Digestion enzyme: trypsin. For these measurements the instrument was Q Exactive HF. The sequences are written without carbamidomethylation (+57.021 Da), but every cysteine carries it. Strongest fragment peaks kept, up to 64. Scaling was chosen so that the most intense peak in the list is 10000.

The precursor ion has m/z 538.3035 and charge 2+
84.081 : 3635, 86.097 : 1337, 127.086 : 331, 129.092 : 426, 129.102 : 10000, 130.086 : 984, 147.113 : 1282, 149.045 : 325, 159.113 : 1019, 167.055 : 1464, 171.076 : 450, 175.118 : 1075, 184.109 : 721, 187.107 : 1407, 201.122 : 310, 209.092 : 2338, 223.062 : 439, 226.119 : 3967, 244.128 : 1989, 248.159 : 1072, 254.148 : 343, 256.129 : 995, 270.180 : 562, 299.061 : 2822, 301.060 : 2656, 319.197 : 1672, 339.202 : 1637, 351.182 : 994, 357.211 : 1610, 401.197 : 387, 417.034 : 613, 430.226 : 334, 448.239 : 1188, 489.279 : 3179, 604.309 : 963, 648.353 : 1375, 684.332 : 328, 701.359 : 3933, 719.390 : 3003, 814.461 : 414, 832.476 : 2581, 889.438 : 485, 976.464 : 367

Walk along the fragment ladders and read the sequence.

The precursor at m/z 538.3035, charge 2+, has a neutral mass of 1074.592 Da.

Reading the y ions from the C-terminus, with water plus a proton (19.018) as the start:
y1 147.113: +128.095 = K
y2 248.159: +101.046 = T
y3 319.197: +71.038 = A
y4 448.239: +129.042 = E
y6 648.353: +200.114 = perhaps L/I + S, or T + V (order unknown)
y7 719.390: +71.037 = A
y8 832.476: +113.086 = L/I
Beyond the last y ion, up to the whole peptide (MH+): 243.12 = perhaps D + K, or R + S (order unknown)

b series, read from the N-terminus, starting from a proton (1.007):
b2 244.128: +243.121 = perhaps D + K, or G + W, or R + S (order unknown)
b3 357.211: +113.083 = L/I

Putting the steps together: [243.121 Da]LA[200.114 Da]EATK. This is not a full sequence. Mass does not tell L from I, so L stands for either.

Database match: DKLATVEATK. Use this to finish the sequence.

DK accounts for the 243.121 gap (calc. 243.122).
TV accounts for the 200.114 gap (calc. 200.116).
Its calculated mass is 1074.592 Da, and the precursor gives 1074.592.

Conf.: 99%
Assignments:
imm K-NH3: 84.081
imm L/I: 86.097
y1-H2O: 129.102
y1-NH3: 130.086
y1: 147.113
b2-H2O: 226.119
b2: 244.128
y2: 248.159
y3: 319.197
b3-H2O: 339.202
b3: 357.211
y4-H2O: 430.226
y4: 448.239
y6: 648.353
y7: 719.390
y8-H2O: 814.461
y8: 832.476